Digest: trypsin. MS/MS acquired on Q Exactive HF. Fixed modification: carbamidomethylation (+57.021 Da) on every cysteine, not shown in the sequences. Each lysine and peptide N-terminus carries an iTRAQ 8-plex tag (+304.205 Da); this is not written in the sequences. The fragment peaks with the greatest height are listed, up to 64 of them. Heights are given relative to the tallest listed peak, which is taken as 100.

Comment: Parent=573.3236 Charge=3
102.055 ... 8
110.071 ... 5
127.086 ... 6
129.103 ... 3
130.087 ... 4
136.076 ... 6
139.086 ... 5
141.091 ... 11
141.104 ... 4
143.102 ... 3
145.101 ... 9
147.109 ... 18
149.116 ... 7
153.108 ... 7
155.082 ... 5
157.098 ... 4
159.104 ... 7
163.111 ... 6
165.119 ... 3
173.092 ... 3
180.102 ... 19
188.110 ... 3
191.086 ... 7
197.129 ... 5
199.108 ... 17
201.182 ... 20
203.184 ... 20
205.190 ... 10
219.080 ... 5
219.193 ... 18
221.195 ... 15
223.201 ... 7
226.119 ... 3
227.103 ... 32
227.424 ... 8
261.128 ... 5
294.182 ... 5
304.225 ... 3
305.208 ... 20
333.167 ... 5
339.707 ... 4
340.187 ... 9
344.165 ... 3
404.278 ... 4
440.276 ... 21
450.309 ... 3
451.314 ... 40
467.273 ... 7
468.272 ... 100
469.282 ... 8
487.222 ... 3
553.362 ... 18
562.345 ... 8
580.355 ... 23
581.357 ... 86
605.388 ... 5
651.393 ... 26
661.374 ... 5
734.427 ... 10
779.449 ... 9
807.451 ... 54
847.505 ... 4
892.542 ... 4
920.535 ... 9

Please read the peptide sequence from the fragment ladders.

With m/z 573.3236 and charge 3+, the precursor has a neutral mass of 1716.949 Da.

Take water plus a proton (19.018) as the start and read the y series from the C-terminus:
y1 451.314: +432.296 = K(+304.21)
y2 580.355: +129.041 = E
y3 651.393: +71.038 = A
Difference between MH+ and the last y ion: 1066.56 = a stretch that the mass alone does not identify

Here is the b series, read from the N-terminus and starting from a proton (1.007):
b1 468.272: +467.265 = Y with the terminal +304.21
b2 581.357: +113.085 = L/I
b4 807.451: +226.094 = a gap that fits E + P (order open)
b5 920.535: +113.084 = L/I

Across the two ladders, b 920.535 to the complement of y 651.393: 147.04 = M(+15.99)

These steps get as far as YL<226.094>LM[Oxidation]AEK, leaving the gaps open. Read L as L or I.

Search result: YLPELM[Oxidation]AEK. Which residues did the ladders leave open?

- PE: calculated 226.095, observed 226.094
Whole peptide: calculated 1716.958 Da, measured 1716.949.

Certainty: 99%
Peak identities: immonium E at 102.055 | immonium Y at 136.076 | internal PE-CO at 199.108 | internal M[Oxidation]A at 219.080 | internal PE at 227.103 | whole tag at 305.208 | internal LPE at 340.187 | a1 at 440.276 | y1 at 451.314 | b1 at 468.272 | internal PELM[Oxidation] at 487.222 | a2 at 553.362 | y2-H2O at 562.345 | y2 at 580.355 | b2 at 581.357 | y3 at 651.393 | y4-CH4SO at 734.427 | b4 at 807.451 | a5 at 892.542 | b5 at 920.535